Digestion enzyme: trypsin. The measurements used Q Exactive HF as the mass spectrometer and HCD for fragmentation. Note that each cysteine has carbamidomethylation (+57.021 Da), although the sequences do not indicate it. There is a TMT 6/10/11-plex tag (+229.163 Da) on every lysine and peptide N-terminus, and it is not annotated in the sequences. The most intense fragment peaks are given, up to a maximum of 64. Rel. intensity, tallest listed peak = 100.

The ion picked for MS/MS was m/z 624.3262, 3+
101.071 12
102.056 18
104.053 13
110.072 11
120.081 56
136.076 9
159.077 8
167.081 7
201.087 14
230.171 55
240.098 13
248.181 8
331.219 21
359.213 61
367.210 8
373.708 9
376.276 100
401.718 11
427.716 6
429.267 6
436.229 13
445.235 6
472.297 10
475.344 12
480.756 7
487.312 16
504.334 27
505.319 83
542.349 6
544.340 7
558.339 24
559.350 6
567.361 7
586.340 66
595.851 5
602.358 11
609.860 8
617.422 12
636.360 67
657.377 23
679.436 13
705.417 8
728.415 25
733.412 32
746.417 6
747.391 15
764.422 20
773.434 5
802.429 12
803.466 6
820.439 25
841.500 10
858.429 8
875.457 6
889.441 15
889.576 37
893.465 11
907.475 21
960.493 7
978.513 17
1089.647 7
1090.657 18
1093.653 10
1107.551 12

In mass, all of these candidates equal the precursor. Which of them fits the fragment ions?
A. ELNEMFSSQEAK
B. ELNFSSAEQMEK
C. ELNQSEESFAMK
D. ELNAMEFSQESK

Answer: B, ELNFSSAEQMEK.

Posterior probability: 99%
Peak labels: immonium Q at 101.071, immonium E at 102.056, immonium M at 104.053, immonium F at 120.081, internal-SA at 159.077, internal-AE at 201.087, cleaved tag at 230.171, a1 at 331.219, b1 at 359.213, y4-H2O²⁺ at 373.708, y1 at 376.276, b2 at 472.297, y2-H2O at 487.312, y2 at 505.319, b3 at 586.340, y3 at 636.360, a4 at 705.417, b4 at 733.412, y4-NH3 at 747.391, y4 at 764.422, b5-H2O at 802.429, b5 at 820.439, y5-H2O at 875.457, y5 at 893.465, b6 at 907.475, b7-H2O at 960.493, b7 at 978.513, b8 at 1107.551